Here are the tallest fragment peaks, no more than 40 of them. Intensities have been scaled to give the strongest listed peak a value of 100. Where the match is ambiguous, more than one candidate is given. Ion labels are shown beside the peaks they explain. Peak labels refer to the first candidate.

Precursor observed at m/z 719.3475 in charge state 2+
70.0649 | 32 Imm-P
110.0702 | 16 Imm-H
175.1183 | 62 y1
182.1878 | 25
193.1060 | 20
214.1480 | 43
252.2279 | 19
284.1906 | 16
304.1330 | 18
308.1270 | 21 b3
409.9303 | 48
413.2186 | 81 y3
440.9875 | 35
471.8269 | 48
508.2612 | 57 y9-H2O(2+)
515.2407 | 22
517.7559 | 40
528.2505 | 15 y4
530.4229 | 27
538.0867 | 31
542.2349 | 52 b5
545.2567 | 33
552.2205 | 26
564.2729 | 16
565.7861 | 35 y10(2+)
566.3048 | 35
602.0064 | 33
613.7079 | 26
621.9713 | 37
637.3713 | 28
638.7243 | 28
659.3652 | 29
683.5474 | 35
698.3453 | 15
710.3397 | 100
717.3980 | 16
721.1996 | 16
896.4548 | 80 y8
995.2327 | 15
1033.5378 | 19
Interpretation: YGSPHPAVTDHTR
Estimated probability: 0.99
Close rivals: none
Elemental formula: C62H92N20O20 | Monoisotopic mass: 1436.6797 Da | Share of listed intensity explained: 33% | Bond coverage: 5 of 12 | Protein match: mitochondrial processing peptidase (L484_021009, W9QID6) | Residues: 81-93

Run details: Sample origin: Morus alba. The sample: material: suspension culture cells; extract: total protein, phenol extraction, tryptic digest. Digestion was done with trypsin. The measurements used 6550 iFunnel Q-TOF LC/MS as the mass spectrometer and CID for fragmentation.